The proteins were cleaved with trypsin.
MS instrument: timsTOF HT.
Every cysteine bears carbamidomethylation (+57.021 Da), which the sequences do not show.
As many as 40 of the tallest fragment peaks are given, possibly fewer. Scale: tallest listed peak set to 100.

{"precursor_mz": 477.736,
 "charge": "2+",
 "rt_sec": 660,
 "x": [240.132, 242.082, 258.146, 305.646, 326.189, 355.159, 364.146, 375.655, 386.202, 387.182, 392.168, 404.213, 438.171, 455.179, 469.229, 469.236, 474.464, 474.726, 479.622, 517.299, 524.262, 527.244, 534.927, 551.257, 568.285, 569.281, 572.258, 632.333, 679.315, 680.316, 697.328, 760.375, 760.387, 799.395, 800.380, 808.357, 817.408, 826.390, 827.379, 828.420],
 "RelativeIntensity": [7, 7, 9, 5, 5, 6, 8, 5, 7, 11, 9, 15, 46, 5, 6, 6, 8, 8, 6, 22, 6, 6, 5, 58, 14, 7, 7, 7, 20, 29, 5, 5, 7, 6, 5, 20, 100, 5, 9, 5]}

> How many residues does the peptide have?
Its length is 9 residues.

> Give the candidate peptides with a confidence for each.
#1 HGGADIQEK	99%

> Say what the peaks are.
y3 = 404.21, y4 = 517.30, y5 = 632.33, y7 = 760.39, y8 = 817.41, b5 = 438.17, b6 = 551.26, b7 = 679.32, b8 = 808.36, y2-H2O = 258.15, y3-H2O = 386.20, y3-NH3 = 387.18, y8-H2O = 799.40, y8-NH3 = 800.38, precursor-NH3^2+ = 469.23